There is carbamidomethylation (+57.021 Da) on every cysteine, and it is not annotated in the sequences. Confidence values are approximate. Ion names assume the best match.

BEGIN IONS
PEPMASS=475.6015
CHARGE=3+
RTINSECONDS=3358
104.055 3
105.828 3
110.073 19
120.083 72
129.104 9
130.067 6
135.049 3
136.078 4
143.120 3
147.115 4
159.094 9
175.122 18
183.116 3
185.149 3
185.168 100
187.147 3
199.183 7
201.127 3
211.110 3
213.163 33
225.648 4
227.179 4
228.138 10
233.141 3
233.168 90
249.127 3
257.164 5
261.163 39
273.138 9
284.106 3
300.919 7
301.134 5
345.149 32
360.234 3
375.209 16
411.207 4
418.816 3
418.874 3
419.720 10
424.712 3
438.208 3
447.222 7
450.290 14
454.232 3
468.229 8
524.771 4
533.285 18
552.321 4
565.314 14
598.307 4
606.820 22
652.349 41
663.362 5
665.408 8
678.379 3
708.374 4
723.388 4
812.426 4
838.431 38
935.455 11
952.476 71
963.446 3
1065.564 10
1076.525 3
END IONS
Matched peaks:
175.122	y1
450.290	y3
225.648	y3++
565.314	y4
652.349	y5
838.431	y6
419.720	y6++
952.476	y7
1065.564	y8
533.285	y8++
606.820	y9++
663.362	y10++
213.163	b2
360.234	b3
411.207	y6-NH3++
935.455	y7-NH3
468.229	y7-NH3++
524.771	y8-NH3++
598.307	y9-NH3++
185.168	a2
228.138	int(IN)
233.168	int(LF-CO)
261.163	int(LF)
273.138	int(NW-CO)
301.134	int(NW)
375.209	int(FIN)
120.083	immonium F
159.094	immonium W
Proposed peptides:
* VLFINWSDFKR, 99%
Modifications: none; Theoretical neutral mass: 1423.7612 Da; Error: +15.0 ppm; Observed mass: 1423.783 Da; Stretches of unproven order: F9-K10

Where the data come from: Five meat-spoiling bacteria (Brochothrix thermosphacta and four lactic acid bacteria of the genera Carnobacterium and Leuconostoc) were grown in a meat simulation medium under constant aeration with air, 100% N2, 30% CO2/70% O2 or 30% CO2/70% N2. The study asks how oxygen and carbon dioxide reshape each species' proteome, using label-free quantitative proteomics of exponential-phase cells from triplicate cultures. Experimental condition: material: bacterial cells; medium: meat simulation medium; time: exponential growth phase. Digest: trypsin. Recorded with HCD fragmentation (instrument: Q Exactive HF-X).